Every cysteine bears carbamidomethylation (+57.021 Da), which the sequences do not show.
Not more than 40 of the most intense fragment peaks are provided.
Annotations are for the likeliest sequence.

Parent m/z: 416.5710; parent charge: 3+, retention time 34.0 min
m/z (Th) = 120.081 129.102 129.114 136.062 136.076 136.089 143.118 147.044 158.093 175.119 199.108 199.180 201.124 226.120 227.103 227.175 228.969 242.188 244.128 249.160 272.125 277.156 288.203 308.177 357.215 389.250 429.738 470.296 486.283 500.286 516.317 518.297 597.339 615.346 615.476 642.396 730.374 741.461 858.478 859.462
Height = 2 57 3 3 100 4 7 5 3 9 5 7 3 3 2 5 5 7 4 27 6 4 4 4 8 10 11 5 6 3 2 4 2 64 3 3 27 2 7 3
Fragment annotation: 129.11 [R immonium], 136.08 [Y immonium], 136.09 [y2-NH3²⁺], 158.09 [y1-NH3], 175.12 [y1], 199.11 [internal-PE-CO], 199.18 [internal-LL-CO], 227.10 [internal-PE], 227.18 [internal-LL], 242.19 [internal-LK], 244.13 [internal-KD], 249.16 [a2], 277.16 [b2], 288.20 [y2], 308.18 [y5²⁺], 357.22 [internal-LKD], 389.25 [y3], 429.74 [y7²⁺], 470.30 [internal-LLKD], 486.28 [y8²⁺], 500.29 [y4-H2O], 518.30 [y4], 597.34 [y5-H2O], 615.35 [y5], 730.37 [y6], 858.48 [y7], 859.46 [b7]
ID: YLLKDPETLR (0.99)
Modifications: none
Chemical formula: C57H94N14O17
Monoisotopic mass: 1246.6921 Da
Error: -0.8 ppm
Intensity explained: 77%
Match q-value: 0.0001
Neutral mass: 1246.691 Da

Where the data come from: The enzyme used for digestion was trypsin. MS instrument: Orbitrap Exploris 480 | fragmentation: HCD.